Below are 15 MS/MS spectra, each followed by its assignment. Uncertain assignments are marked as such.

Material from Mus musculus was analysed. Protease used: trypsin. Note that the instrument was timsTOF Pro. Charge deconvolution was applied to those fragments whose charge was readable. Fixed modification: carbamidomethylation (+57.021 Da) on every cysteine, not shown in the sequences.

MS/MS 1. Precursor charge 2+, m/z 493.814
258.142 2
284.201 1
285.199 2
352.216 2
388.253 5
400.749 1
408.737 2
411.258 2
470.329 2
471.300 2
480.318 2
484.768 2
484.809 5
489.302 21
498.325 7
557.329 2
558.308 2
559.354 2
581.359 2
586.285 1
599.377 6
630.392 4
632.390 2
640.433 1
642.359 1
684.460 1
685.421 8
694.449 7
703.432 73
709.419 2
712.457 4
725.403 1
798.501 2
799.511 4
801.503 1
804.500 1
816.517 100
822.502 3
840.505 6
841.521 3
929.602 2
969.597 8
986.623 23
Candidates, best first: {"GLLK(+86.04)TLQK": 0.90}
Peak identities:
m/z 258.142: y2-NH3+
m/z 352.216: y5++
m/z 388.253: y3+
m/z 470.329: a4+
m/z 480.318: b4-H2O+
m/z 484.809: prec-H2O++
m/z 489.302: y4+
m/z 498.325: b4+
m/z 557.329: int. K(+86.04)TLQ
m/z 581.359: b5-H2O+
m/z 599.377: b5+
m/z 684.460: a6+
m/z 685.421: y5-H2O+
m/z 694.449: b6-H2O+
m/z 703.432: y5+
m/z 712.457: b6+
m/z 798.501: y6-H2O+
m/z 816.517: y6+
m/z 822.502: b7-H2O+
m/z 840.505: b7+
m/z 929.602: y7+
m/z 986.623: prec+

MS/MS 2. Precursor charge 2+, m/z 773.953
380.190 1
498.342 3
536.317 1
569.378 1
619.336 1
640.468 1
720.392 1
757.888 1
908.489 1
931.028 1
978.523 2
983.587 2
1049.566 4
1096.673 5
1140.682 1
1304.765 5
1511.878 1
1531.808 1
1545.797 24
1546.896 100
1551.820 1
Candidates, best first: {"LEHALEK(+86.04)AAPLLR": 0.40}
Peak identities:
m/z 380.190: b3+
m/z 498.342: y4+
m/z 569.378: y5+
m/z 978.523: b8+
m/z 983.587: y8+
m/z 1049.566: b9+
m/z 1096.673: y9+
m/z 1304.765: y11+
m/z 1546.896: prec+

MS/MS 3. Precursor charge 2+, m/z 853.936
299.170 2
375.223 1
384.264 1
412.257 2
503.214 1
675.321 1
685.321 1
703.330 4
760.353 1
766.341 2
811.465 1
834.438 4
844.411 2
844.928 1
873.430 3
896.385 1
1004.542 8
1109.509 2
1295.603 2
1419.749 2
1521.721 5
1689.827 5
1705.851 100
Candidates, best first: {"TGESGAK(+72.02)GISCIVVEK": 0.40}
Peak identities:
m/z 375.223: y3+
m/z 503.214: b6+
m/z 685.321: b7-H2O+
m/z 703.330: b7+
m/z 760.353: b8+
m/z 834.438: y7+
m/z 844.928: prec-H2O++
m/z 873.430: b9+
m/z 1004.542: y9+
m/z 1419.749: y13+

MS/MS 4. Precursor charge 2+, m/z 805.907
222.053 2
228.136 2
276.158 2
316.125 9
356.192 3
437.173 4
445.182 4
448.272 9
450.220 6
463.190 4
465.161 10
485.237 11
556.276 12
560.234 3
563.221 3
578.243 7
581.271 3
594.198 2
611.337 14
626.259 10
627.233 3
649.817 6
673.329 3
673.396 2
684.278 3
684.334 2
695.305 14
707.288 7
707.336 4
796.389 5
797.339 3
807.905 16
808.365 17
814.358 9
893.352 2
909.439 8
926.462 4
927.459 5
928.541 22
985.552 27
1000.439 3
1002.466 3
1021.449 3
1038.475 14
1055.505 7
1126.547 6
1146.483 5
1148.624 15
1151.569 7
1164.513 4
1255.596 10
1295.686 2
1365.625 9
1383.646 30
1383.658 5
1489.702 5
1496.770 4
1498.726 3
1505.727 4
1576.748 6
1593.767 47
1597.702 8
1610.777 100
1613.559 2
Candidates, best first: {"NNSFYGPEVK(+86.04)IEK": 0.75, "NNSFYGPEVKIEK(+86.04)": 0.10}
These differ only in where the modification sits.
Peak identities (top candidate):
m/z 276.158: y2+
m/z 316.125: b3+
m/z 445.182: b4-H2O+
m/z 463.190: b4+
m/z 626.259: b5+
m/z 928.541: y7+
m/z 985.552: y8+
m/z 1148.624: y9+
m/z 1295.686: y10+
m/z 1496.770: y12+

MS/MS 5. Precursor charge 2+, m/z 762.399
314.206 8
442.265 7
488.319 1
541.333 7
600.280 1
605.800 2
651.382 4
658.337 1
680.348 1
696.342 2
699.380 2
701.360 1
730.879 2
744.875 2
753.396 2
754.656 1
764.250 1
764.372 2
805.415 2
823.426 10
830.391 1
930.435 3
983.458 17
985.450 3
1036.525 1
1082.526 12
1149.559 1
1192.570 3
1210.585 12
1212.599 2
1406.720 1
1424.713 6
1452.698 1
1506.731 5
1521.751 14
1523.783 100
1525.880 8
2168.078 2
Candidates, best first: {"VK(+86.04)QVCGDYLLSR": 0.90}
Peak identities:
m/z 314.206: b2+
m/z 442.265: b3+
m/z 488.319: y4+
m/z 541.333: b4+
m/z 605.800: y10++
m/z 651.382: y5+
m/z 701.360: b5+
m/z 753.396: prec-H2O++
m/z 805.415: y7-H2O+
m/z 823.426: y7+
m/z 983.458: y8+
m/z 1082.526: y9+
m/z 1149.559: b9+
m/z 1192.570: y10-H2O+
m/z 1210.585: y10+
m/z 1406.720: y11-H2O+
m/z 1424.713: y11+
m/z 1523.783: prec+

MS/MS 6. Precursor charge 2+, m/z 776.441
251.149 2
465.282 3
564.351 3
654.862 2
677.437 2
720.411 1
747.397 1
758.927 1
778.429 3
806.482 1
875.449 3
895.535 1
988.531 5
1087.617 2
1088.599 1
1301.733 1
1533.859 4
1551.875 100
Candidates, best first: {"LHK(+86.04)VIEASEIQAK": 0.40}
Peak identities:
m/z 251.149: b2+
m/z 465.282: b3+
m/z 564.351: b4+
m/z 677.437: b5+
m/z 806.482: b6+
m/z 875.449: y8+
m/z 988.531: y9+
m/z 1301.733: y11+
m/z 1551.875: prec+

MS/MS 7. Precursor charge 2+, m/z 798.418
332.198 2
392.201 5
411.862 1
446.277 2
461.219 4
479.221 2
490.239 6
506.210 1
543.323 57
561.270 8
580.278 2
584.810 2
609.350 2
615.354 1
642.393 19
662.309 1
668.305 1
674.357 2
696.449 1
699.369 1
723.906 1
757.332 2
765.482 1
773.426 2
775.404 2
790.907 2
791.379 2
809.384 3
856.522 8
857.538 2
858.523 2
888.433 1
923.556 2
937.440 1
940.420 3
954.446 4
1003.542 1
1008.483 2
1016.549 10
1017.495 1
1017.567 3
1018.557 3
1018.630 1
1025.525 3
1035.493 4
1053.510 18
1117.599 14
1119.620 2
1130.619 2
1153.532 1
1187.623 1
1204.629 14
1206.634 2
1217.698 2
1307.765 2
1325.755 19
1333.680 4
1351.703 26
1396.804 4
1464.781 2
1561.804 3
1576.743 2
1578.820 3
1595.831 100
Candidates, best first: {"MLFSTCK(+86.04)VPGITR": 0.90}
Peak identities:
m/z 392.201: b3+
m/z 446.277: y4+
m/z 461.219: b4-H2O+
m/z 543.323: y5+
m/z 580.278: b5+
m/z 642.393: y6+
m/z 856.522: y7+
m/z 954.446: b7+
m/z 1016.549: y8+
m/z 1035.493: b8-H2O+
m/z 1053.510: b8+
m/z 1117.599: y9+
m/z 1187.623: y10-NH3+
m/z 1204.629: y10+
m/z 1333.680: y11-H2O+
m/z 1351.703: y11+
m/z 1464.781: y12+
m/z 1595.831: prec+

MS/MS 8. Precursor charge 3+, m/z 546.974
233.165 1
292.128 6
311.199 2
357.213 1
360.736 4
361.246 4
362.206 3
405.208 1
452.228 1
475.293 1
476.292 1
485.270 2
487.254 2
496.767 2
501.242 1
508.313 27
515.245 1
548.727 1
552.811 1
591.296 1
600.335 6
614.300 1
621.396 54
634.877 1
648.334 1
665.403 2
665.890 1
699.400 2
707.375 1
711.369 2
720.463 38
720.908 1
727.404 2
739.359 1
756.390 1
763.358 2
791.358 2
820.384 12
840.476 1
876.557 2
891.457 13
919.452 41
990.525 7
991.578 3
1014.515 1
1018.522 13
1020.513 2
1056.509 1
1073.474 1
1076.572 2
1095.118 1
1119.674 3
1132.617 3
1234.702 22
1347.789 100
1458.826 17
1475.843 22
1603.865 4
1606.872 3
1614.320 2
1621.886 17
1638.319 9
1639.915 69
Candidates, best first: {"YQLDKDGVVLFK(+86.04)K": 0.90}
Peak identities:
m/z 292.128: b2+
m/z 311.199: y4++
m/z 357.213: int. LDK
m/z 360.736: y5++
m/z 361.246: y2+
m/z 362.206: int. FK(+86.04)
m/z 405.208: b3+
m/z 475.293: int. LFK(+86.04)
m/z 485.270: int. QLDK
m/z 508.313: y3+
m/z 621.396: y4+
m/z 648.334: b5+
m/z 665.890: y11-NH3++
m/z 720.463: y5+
m/z 763.358: b6+
m/z 820.384: b7+
m/z 876.557: y7+
m/z 891.457: a8+
m/z 919.452: b8+
m/z 990.525: a9+
m/z 991.578: y8+
m/z 1018.522: b9+
m/z 1119.674: y9+
m/z 1234.702: y10+
m/z 1347.789: y11+
m/z 1458.826: y12-NH3+
m/z 1475.843: y12+

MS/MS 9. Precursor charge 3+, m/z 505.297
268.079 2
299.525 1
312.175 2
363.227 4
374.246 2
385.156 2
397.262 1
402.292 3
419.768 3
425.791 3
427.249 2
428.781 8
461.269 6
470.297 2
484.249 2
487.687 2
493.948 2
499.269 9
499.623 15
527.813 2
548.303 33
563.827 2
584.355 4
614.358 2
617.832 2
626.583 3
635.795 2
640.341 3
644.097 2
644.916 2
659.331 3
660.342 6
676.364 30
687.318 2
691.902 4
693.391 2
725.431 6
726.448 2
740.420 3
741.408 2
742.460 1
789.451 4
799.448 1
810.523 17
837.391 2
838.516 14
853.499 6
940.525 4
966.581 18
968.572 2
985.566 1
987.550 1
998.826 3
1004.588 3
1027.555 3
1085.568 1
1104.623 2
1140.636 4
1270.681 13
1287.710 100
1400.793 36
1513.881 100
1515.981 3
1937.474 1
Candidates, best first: {"LIFHK(+86.04)IQSSLGGK": 0.90}
Peak identities:
m/z 363.227: b5++
m/z 374.246: b3+
m/z 419.768: b6++
m/z 461.269: y5+
m/z 499.269: int. FHK(+86.04)
m/z 499.623: prec-NH3+++
m/z 548.303: y6+
m/z 659.331: y7-NH3+
m/z 676.364: y7+
m/z 691.902: y12-H2O++
m/z 725.431: b5+
m/z 789.451: y8+
m/z 810.523: a6+
m/z 838.516: b6+
m/z 966.581: b7+
m/z 985.566: y9-H2O+
m/z 1140.636: b9+
m/z 1270.681: y11-NH3+
m/z 1287.710: y11+
m/z 1400.793: y12+
m/z 1513.881: prec+

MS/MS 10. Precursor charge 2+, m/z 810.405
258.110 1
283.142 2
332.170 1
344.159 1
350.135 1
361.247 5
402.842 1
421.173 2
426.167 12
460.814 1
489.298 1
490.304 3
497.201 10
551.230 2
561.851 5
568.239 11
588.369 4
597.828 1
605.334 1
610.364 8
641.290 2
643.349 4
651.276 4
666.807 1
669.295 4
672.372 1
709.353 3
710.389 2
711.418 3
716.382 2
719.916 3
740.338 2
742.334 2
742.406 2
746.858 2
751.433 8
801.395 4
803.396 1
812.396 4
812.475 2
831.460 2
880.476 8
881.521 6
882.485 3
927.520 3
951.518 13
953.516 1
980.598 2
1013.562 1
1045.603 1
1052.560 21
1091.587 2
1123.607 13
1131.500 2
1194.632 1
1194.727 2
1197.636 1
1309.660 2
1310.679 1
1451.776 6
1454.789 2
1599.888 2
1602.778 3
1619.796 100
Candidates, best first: {"YFDAATAEYVQK(+86.04)K": 0.85}
Peak identities:
m/z 258.110: int. DAA
m/z 283.142: a2+
m/z 361.247: y2+
m/z 426.167: b3+
m/z 489.298: y3+
m/z 497.201: b4+
m/z 568.239: b5+
m/z 588.369: y4+
m/z 597.828: y10++
m/z 641.290: a6+
m/z 651.276: b6-H2O+
m/z 669.295: b6+
m/z 740.338: b7+
m/z 751.433: y5+
m/z 801.395: prec-H2O++
m/z 880.476: y6+
m/z 951.518: y7+
m/z 1052.560: y8+
m/z 1123.607: y9+
m/z 1131.500: b10+
m/z 1194.632: y10+
m/z 1309.660: y11+
m/z 1619.796: prec+

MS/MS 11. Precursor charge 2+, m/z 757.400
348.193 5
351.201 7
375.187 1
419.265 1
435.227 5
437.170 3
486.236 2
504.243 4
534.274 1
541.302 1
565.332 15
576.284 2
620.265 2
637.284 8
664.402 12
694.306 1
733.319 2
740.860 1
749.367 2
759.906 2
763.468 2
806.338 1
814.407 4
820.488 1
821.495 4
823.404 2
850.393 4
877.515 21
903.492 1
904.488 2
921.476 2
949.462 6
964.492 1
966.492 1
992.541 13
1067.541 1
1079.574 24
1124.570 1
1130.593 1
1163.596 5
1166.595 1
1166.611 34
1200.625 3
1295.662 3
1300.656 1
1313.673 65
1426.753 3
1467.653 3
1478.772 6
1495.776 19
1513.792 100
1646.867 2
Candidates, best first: {"SLFSSN(+0.98)GGVVK(+86.04)GFK": 0.90}
Peak identities:
m/z 348.193: b3+
m/z 351.201: y3+
m/z 435.227: b4+
m/z 437.170: int. FSSN(+0.98)
m/z 504.243: b5-H2O+
m/z 565.332: y4+
m/z 637.284: b6+
m/z 664.402: y5+
m/z 694.306: b7+
m/z 733.319: b8-H2O+
m/z 763.468: y6+
m/z 820.488: y7+
m/z 850.393: b9+
m/z 877.515: y8+
m/z 949.462: b10+
m/z 992.541: y9+
m/z 1079.574: y10+
m/z 1163.596: b11+
m/z 1166.611: y11+
m/z 1295.662: y12-H2O+
m/z 1313.673: y12+
m/z 1426.753: y13+
m/z 1513.792: prec+

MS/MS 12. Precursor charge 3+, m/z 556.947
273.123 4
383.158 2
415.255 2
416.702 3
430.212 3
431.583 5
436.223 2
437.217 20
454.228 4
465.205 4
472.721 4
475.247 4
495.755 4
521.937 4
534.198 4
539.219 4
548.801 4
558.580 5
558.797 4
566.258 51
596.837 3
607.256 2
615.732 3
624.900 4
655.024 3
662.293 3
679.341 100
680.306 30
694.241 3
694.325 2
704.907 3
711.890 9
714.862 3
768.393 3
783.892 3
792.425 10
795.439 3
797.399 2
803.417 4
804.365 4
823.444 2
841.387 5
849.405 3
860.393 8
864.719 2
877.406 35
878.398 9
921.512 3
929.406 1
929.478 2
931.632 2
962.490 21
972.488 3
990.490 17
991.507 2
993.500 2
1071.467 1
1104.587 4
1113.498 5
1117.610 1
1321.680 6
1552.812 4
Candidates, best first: {"KTCASDK(+86.04)ILEFDR": 0.40}
Peak identities:
m/z 273.123: y2-NH3+
m/z 437.217: y3+
m/z 495.755: b8++
m/z 566.258: y4+
m/z 679.341: y5+
m/z 792.425: y6+
m/z 860.393: b7-NH3+
m/z 877.406: b7+
m/z 972.488: b8-H2O+
m/z 990.490: b8+

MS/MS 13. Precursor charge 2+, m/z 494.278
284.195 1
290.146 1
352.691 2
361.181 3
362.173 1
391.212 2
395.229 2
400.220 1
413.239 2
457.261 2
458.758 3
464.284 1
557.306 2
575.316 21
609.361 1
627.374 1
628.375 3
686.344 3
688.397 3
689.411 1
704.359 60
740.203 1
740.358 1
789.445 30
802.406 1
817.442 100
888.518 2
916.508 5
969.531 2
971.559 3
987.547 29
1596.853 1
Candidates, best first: {"AVIEK(+86.04)ADR": 0.90}
Peak identities:
m/z 284.195: b3+
m/z 290.146: y2+
m/z 361.181: y3+
m/z 395.229: b4-H2O+
m/z 400.220: y6-H2O++
m/z 413.239: b4+
m/z 458.758: y7++
m/z 557.306: y4-H2O+
m/z 575.316: y4+
m/z 609.361: b5-H2O+
m/z 627.374: b5+
m/z 686.344: y5-H2O+
m/z 704.359: y5+
m/z 817.442: y6+
m/z 916.508: y7+
m/z 987.547: prec+

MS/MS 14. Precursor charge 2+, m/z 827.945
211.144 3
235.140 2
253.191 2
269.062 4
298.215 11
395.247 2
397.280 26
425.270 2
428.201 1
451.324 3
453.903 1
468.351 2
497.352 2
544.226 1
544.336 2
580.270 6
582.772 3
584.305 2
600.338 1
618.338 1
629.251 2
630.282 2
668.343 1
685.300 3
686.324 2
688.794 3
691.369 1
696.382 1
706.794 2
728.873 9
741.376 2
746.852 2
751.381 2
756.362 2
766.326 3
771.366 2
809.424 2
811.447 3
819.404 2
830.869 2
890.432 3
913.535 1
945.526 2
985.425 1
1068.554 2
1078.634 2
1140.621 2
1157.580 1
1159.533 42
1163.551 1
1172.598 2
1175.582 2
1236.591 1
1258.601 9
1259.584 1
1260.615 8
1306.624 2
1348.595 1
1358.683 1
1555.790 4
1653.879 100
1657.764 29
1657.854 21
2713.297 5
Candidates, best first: {"VVVVVPNEEDWK(+86.04)R": 0.85}
Peak identities:
m/z 298.215: b3+
m/z 397.280: b4+
m/z 580.270: y8++
m/z 728.873: y11++
m/z 819.404: y5+
m/z 1159.533: y8+
m/z 1258.601: y9+

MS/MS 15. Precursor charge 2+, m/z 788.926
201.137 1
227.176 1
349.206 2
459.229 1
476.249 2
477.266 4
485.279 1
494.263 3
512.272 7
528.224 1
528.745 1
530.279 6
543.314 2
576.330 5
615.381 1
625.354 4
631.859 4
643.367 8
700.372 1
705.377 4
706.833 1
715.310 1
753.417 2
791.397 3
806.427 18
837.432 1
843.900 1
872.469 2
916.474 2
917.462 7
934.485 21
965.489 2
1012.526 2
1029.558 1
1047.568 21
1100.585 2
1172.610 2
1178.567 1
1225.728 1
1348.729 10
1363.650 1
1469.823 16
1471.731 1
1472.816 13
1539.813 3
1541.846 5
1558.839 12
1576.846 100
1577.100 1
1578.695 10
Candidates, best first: {"EVSK(+86.04)LQTEVQTTK": 0.90}
Peak identities:
m/z 349.206: y3+
m/z 459.229: y8-NH3++
m/z 477.266: y4+
m/z 512.272: b4-H2O+
m/z 530.279: b4+
m/z 543.314: int. SK(+86.04)LQ
m/z 576.330: y5+
m/z 625.354: b5-H2O+
m/z 643.367: b5+
m/z 705.377: y6+
m/z 753.417: b6-H2O+
m/z 806.427: y7+
m/z 872.469: b7+
m/z 916.474: y8-H2O+
m/z 917.462: y8-NH3+
m/z 934.485: y8+
m/z 1029.558: y9-H2O+
m/z 1047.568: y9+
m/z 1100.585: b9+
m/z 1348.729: y11+
m/z 1576.846: prec+